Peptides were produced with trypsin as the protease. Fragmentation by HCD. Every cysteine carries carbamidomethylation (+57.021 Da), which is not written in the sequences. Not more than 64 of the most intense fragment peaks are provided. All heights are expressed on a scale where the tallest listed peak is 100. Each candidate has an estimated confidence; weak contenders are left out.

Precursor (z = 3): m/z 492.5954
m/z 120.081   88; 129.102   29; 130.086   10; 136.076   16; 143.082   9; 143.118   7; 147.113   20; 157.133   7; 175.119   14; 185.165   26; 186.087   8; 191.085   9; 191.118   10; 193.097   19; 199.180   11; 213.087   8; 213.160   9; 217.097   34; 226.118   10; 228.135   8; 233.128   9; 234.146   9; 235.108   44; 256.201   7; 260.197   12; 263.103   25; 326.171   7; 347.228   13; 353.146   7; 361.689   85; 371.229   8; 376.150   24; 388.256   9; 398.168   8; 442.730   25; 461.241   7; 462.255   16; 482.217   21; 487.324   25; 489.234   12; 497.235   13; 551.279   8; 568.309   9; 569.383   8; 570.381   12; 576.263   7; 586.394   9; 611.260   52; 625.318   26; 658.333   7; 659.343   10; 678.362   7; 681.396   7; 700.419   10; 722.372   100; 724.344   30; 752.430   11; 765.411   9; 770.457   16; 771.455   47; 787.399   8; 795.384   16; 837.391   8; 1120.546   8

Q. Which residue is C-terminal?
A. R, arginine.

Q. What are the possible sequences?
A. LNKPDIAIECFR (confident, 99%)

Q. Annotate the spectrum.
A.
120.08: Imm-F
611.26: y_4
724.34: y_5
482.22: y_3
795.38: y_6
175.12: y_1
752.43: b_7
568.31: b_5
228.14: b_2
1120.55: y_9
551.28: b_5-NH3
681.40: b_6
326.17: int. PDI

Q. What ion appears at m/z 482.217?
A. The peak at m/z 482.217 is the ion y_3, which here means the last 3 residues (CFR), charge 1+.